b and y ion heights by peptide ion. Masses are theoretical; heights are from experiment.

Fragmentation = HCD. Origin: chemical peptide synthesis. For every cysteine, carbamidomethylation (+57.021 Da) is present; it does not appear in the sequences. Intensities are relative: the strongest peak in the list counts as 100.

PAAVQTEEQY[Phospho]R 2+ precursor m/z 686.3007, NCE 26
169.097 47 b2
175.119 7 y1
240.134 92 b3
339.203 67 b4
418.149 6 y2
467.261 33 b5
517.203 8 y7^2+
546.207 14 y3
566.737 6 y8^2+
568.309 10 b6
602.256 14 y9^2+
675.250 23 y4
697.352 10 b7
804.292 30 y5
826.394 6 b8
905.340 100 y6
954.453 3 b9
1033.399 50 y7
1132.467 55 y8
1197.482 2 b10
1203.504 58 y9
1274.541 17 y10

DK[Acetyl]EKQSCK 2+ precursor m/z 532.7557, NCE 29
147.113 67 y1
286.140 60 b2
307.143 23 y2
394.175 41 y3
415.182 33 b3
475.242 99 y7^2+
522.234 28 y4
650.329 55 y5
671.336 20 b5
758.368 10 b6
779.372 100 y6
918.399 24 b7

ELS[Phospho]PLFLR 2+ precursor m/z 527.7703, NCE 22
175.119 30 y1
243.134 22 b2
288.203 93 y2
323.208 33 y5^2+
406.707 11 y6^2+
410.132 20 b3
435.271 100 y3
463.249 7 y7^2+
548.355 22 y4
645.408 76 y5
812.407 61 y6

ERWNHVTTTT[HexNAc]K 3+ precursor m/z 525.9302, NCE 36
147.113 54 y1
286.151 22 b2
362.170 100 b5^2+
411.704 46 b6^2+
462.228 40 b7^2+
512.752 23 b8^2+
563.275 8 b9^2+
586.273 43 b4
723.332 92 b5
822.401 62 b6
923.448 22 b7
1024.496 10 b8
1125.544 11 b9